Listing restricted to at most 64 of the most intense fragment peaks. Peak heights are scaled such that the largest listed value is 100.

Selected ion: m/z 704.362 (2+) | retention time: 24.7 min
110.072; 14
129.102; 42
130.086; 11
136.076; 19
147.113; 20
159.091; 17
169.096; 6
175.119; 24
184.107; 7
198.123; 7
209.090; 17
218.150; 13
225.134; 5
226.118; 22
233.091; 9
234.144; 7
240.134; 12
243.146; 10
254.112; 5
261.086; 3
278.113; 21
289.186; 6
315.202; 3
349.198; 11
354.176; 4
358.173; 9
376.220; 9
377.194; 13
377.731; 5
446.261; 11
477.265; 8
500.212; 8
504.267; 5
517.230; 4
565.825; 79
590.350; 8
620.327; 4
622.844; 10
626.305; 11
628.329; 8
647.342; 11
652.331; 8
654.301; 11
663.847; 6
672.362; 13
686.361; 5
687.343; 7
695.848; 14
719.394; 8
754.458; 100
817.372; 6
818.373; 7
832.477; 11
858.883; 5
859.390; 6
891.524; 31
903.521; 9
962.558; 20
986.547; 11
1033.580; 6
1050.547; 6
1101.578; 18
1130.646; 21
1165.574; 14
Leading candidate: NKDM[Oxidation]ALELTSAAK (prob. 0.99)
Calculated monoisotopic mass: 1406.7075 Da; Intensity explained: 33%; Cleavages seen: 12 of 12; Taxon: Frankia alni
What each peak is: 129.102 y1-H2O; 130.086 y1-NH3; 147.113 y1; 218.150 y2; 225.134 b2-H2O; 226.118 b2-NH3; 243.146 b2; 289.186 y3; 358.173 b3; 376.220 y4; 477.265 y5; 590.350 y6; 647.342 y12++; 672.362 parent-CH4SO++; 695.848 parent-NH3++; 719.394 y7; 818.373 b7; 832.477 y8; 903.521 y9; 986.547 y10-CH4SO; 1050.547 y10; 1101.578 y11-CH4SO; 1165.574 y11
Likely interfering peptide: YNPAAHPQAALVR [z=2] - 175.119 y1; 278.113 b2; 654.301 b6; 754.458 y7; 962.558 y9; 1130.646 y11

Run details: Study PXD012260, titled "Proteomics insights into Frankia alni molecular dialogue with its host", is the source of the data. Taxon: Frankia alni ACN14a. Recorded for this sample: strain: ACN14a. The digest was prepared with trypsin. Instrument = Q Exactive.